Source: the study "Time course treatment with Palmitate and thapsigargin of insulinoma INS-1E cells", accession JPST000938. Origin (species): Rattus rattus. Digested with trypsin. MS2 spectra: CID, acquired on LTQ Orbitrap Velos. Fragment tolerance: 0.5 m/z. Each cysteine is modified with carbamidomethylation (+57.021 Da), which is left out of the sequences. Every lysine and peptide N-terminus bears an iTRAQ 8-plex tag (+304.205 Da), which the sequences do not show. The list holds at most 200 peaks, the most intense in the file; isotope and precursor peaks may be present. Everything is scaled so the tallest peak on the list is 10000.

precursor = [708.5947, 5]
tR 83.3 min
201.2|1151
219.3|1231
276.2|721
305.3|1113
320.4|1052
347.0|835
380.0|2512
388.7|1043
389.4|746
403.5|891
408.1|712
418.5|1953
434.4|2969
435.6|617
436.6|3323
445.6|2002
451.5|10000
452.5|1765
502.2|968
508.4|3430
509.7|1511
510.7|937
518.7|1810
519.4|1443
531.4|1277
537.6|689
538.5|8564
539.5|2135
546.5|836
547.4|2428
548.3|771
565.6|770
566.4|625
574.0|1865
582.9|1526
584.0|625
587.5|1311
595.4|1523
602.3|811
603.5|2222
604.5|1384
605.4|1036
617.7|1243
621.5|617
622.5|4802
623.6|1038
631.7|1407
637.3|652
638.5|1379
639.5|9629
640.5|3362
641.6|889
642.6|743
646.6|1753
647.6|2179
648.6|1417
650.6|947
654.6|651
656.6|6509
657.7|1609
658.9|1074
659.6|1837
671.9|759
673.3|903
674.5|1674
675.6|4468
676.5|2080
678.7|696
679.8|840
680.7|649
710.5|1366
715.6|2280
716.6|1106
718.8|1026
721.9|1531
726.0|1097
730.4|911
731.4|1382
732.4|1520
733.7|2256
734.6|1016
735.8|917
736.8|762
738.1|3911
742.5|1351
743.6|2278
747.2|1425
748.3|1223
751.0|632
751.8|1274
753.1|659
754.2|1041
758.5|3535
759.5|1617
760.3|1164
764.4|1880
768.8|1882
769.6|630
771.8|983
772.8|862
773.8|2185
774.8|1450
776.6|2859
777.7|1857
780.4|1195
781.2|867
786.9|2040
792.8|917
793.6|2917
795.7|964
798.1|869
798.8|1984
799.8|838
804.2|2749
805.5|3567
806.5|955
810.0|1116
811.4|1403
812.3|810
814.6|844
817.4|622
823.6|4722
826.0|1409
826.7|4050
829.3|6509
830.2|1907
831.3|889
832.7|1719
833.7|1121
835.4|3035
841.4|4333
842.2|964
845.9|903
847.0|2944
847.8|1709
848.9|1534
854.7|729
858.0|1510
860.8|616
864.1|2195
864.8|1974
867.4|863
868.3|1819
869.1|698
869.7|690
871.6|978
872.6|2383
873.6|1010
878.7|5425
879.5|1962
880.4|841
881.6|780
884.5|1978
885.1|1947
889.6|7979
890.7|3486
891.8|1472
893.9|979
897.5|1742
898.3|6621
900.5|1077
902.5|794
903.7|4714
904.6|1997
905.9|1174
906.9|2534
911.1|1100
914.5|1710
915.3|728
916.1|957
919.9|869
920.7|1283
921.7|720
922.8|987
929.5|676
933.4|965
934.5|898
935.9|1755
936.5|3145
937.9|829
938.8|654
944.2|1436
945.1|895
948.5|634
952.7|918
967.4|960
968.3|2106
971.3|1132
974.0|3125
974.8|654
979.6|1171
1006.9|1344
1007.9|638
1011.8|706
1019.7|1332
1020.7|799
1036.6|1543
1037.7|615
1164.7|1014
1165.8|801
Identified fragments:
451.5  y1
538.5  y2
639.5  y3
823.6  y5
835.4  y18^3
434.4  b1
547.4  b2
675.6  b3
776.6  b4
889.6  b5
1036.6  b6
1164.7  b7
621.5  y3-H2O
758.5  b4-H2O
871.6  b5-H2O
872.6  b5-NH3
435.6  b1 iso1
452.5  y1 iso1
539.5  y2 iso1
548.3  b2 iso1
640.5  y3 iso1
676.5  b3 iso1
777.7  b4 iso1
873.6  b5-NH3 iso1
890.7  b5 iso1
Possible identities:
- EIQTLM[Oxidation]QFGDTEIKATAVDIATSK, almost certain, 99%
Chemical formula: C134[13C]21H260N37[15N]3O50S; Calculated monoisotopic mass: 3537.9368 Da; Precursor error: +0.1 ppm; Bonds covered: 11 of 23; Source protein: Heat shock 70 kDa protein 12A (Hspa12a, A0A8I6A691); Position in protein: 657-680; Precursor neutral mass: 3537.937 Da; Order not shown by the fragments: F8-D19, I20-A21